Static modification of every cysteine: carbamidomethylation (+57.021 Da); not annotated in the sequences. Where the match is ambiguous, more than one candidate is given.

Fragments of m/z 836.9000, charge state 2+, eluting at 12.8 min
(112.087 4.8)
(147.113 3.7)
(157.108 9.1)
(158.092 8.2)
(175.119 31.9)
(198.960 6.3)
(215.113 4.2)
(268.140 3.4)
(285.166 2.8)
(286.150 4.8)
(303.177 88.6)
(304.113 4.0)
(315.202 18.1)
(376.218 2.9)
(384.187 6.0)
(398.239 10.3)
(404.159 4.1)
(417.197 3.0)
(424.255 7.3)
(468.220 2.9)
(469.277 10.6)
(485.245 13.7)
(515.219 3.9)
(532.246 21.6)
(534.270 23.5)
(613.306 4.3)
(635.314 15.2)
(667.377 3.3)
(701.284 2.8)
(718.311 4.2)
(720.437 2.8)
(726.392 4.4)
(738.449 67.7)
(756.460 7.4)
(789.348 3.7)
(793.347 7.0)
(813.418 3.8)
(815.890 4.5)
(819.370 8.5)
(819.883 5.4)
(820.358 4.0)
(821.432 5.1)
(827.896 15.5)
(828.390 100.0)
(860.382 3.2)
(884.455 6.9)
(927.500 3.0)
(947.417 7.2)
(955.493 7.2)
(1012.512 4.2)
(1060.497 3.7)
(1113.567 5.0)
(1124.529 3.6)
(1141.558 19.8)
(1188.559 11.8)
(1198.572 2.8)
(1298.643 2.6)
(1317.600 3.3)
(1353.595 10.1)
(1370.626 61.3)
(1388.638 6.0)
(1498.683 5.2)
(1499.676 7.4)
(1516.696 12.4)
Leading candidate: RQAEQLSAAGEGGDAGR, probability 0.99
Precursor mass error: -4.2 ppm
Matched intensity: 69%
Protein match: RNA-binding protein PNO1 (PNO1, Q9NRX1)
Protein positions: 30-46
Organism: Homo sapiens
Neutral mass: 1671.785 Da
Order not fixed by the main ion series: G13-D14, A15-G16
Fragment assignments:
112.087 → R-NH3 immonium
157.108 → y1-H2O
158.092 → y1-NH3
175.119 → y1
215.113 → y2-NH3
268.140 → b2-NH3
285.166 → b2
286.150 → y3-NH3
303.177 → y3
468.220 → b4-NH3
485.245 → b4
515.219 → y6-NH3
532.246 → y6
613.306 → b5
701.284 → y8-NH3
718.311 → y8
726.392 → b6
789.348 → y9
813.418 → b7
827.896 → parent-H2O^2+
828.390 → parent-NH3^2+
860.382 → y10
884.455 → b8
927.500 → a9
947.417 → y11
955.493 → b9
1012.512 → b10
1060.497 → y12
1113.567 → a11
1124.529 → b11-NH3
1141.558 → b11
1188.559 → y13
1198.572 → b12
1317.600 → y14
1353.595 → b14-NH3
1370.626 → b14
1388.638 → y15
1498.683 → b16
1499.676 → y16-NH3
1516.696 → y16

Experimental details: Source species: Homo sapiens. Experimental condition: strain: HEK293; material: cells; extract: total proteome; method: SILAC labelling; fraction: 06. The peptides come from proteins digested with trypsin. MS2 fragmentation method: HCD.